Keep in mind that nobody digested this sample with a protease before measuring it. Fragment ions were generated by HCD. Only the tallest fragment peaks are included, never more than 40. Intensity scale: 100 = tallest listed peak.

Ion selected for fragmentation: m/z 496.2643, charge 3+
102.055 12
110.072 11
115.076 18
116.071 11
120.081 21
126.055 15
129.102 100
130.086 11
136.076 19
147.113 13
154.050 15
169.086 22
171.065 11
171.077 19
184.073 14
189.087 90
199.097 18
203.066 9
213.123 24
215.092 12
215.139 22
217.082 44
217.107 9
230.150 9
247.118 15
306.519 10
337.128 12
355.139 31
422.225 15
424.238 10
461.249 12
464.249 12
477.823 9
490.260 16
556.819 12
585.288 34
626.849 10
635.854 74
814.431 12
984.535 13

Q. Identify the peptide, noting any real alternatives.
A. SEGTKAVTKYTSSK
Conf.: 99%
Lower-ranked matches: none in contention

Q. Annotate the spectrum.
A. 102.055 immonium E; 129.102 y1-H2O; 130.086 y1-NH3; 136.076 immonium Y; 147.113 y1; 189.087 a2; 217.082 b2; 230.150 internal TK; 422.225 y4; 424.238 y12+++; 490.260 p-H2O+++; 556.819 y10++; 585.288 y5; 626.849 y12-H2O++; 635.854 y12++; 814.431 y7; 984.535 y9